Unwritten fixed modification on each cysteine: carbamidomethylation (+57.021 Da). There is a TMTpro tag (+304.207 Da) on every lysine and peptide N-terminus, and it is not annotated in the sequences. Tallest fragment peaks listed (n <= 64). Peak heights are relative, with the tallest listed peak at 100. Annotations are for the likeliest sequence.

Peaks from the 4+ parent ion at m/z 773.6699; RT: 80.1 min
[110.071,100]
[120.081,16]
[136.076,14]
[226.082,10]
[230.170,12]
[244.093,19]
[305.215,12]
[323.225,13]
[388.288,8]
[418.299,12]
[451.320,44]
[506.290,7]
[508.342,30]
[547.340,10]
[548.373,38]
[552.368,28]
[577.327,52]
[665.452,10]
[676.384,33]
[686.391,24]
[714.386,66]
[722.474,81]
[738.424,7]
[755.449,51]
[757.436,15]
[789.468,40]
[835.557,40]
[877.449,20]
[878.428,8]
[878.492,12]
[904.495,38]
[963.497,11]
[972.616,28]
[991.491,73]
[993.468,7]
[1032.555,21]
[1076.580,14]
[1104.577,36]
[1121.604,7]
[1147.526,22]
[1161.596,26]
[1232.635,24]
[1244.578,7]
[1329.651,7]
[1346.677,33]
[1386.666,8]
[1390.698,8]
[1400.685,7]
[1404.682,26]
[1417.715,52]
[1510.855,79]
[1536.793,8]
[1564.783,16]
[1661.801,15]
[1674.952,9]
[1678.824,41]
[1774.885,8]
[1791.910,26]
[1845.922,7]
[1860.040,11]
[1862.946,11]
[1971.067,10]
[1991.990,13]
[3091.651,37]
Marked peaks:
mz,ion
110.071,imm(H)
722.474,y4
1510.855,y11-NH3
991.491,b6
714.386,b4
1417.715,b10
577.327,b3
451.320,y1
1678.824,b12
835.557,y5
3091.651,precursor
1104.577,b7
1346.677,b9
552.368,y2
972.616,y6
1791.910,b13
686.391,a4
1232.635,b8
877.449,b5
1564.783,b11
120.081,imm(F)
1661.801,b12-NH3
1076.580,a7
136.076,imm(Y)
1991.990,b15
305.215,tag ion
1860.040,y14
963.497,a6
1862.946,b14
665.452,y3
1971.067,y15-NH3
1674.952,y12
1774.885,b13-NH3
1536.793,a11
506.290,b2
1400.685,b10-NH3
1329.651,b9-NH3
1845.922,b14-NH3
Peptide: SNAHYNLQNAFNLAEQHLGLTK [0.99]
Modifications: only the fixed ones
Calculated monoisotopic mass: 3090.6496 Da
Precursor mass error: +0.3 ppm
Matched intensity: 69%
Cleavages seen: 20 of 21
Protein: Spectrin beta chain (Sptbn1, A6JQC5)
Location: 228-249
Protein's organism: Rattus norvegicus

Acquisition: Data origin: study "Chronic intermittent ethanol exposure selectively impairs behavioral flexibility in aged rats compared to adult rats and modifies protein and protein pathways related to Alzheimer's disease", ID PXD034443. Sample: Rattus norvegicus. Recorded for this sample: material: hippocampus; time: young adult (8 weeks old at start); tmt mix: ethanol gavage and water gavage rats; fraction: 11. Cleaved with trypsin. Recorded on Q Exactive HF.